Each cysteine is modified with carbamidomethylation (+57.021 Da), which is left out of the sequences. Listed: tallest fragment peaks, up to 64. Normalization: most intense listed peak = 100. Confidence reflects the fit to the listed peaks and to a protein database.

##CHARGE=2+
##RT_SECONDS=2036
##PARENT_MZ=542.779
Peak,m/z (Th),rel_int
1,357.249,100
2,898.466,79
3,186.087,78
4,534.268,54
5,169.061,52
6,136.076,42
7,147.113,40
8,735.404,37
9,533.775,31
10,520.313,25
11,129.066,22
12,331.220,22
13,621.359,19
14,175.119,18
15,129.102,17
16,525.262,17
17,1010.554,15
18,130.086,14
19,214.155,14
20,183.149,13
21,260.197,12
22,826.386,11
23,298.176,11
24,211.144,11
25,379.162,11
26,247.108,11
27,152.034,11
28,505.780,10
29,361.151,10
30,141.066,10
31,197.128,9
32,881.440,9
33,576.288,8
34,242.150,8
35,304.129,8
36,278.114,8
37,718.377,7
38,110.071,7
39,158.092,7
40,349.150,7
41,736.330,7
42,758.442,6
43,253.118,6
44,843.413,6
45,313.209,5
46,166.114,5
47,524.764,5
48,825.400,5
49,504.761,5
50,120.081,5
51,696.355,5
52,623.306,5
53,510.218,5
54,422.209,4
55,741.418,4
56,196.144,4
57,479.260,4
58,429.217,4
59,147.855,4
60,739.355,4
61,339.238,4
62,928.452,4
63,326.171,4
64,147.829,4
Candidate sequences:
1) GQYNTYPIK isolated at M+1, 90%
PTMs: none
Monoisotopic mass: 1082.5397 Da
Matched intensity: 60%
Bond coverage: 7 of 8
Precursor neutral mass: 1083.543 Da (M+1 peak)
Order taken from the database: G1-Q2
Fragment annotation: [(357.249, "y3"), (898.466, "y7"), (186.087, "b2"), (169.061, "b2-NH3"), (136.076, "Imm-Y"), (147.113, "y1"), (735.404, "y6"), (520.313, "y4"), (621.359, "y5"), (129.102, "y1-H2O"), (130.086, "y1-NH3"), (183.149, "int(PI-CO)"), (260.197, "y2"), (211.144, "int(PI)"), (379.162, "int(YNT)"), (361.151, "int(YNT-H2O)"), (881.440, "y7-NH3"), (278.114, "int(YN)"), (718.377, "y6-NH3"), (158.092, "a2"), (349.150, "b3"), (504.761, "y8-H2O++"), (339.238, "y3-H2O")]

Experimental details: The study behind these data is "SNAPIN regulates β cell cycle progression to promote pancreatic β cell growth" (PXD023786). Organism: Mus musculus. Sample conditions: strain: Min6; material: pancreatic beta cell line cells; treatment: anti-Flag pull-down; extract: Flag immunoprecipitation eluate. Proteolysis: trypsin. Which instrument and fragmentation? Orbitrap Fusion Lumos and HCD.